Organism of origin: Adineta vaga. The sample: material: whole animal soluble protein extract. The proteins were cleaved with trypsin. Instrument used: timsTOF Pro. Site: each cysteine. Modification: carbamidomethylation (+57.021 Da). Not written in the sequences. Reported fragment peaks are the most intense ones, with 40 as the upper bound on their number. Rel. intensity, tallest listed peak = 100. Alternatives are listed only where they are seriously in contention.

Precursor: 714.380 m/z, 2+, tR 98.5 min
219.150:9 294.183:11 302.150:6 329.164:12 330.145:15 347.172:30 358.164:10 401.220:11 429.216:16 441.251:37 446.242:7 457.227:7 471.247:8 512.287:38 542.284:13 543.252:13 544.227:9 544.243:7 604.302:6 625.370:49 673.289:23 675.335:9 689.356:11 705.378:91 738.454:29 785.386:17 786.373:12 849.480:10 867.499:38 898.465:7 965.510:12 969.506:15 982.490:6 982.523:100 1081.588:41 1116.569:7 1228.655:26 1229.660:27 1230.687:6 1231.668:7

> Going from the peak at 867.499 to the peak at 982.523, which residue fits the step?
Delta = 115.024; match: aspartate (D) (residue mass 115.027).

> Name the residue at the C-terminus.
Lysine (K)

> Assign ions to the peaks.
294.183 -> y2, 441.251 -> y3, 512.287 -> y4, 625.370 -> y5, 738.454 -> y6, 867.499 -> y7, 982.523 -> y8, 1081.588 -> y9, 1228.655 -> y10, 347.172 -> b3, 446.242 -> b4, 849.480 -> y7-H2O, 965.510 -> y8-NH3, 329.164 -> b3-H2O, 330.145 -> b3-NH3, 429.216 -> b4-NH3, 543.252 -> b5-H2O, 544.243 -> b5-NH3, 673.289 -> b6-NH3, 785.386 -> b7-H2O, 786.373 -> b7-NH3, 898.465 -> b8-H2O, 969.506 -> b9-H2O, 1116.569 -> b10-H2O, 705.378 -> p-H2O²⁺, 358.164 -> internal-DEL, 457.227 -> internal-VDEL, 471.247 -> internal-DELL, 1229.660 -> y10+i

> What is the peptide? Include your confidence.
QAFVDELLAFFK (99%)

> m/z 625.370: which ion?
m/z 625.370: y5, the last 5 residues (LAFFK), charge 1+.

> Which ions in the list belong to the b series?
b3 and b4.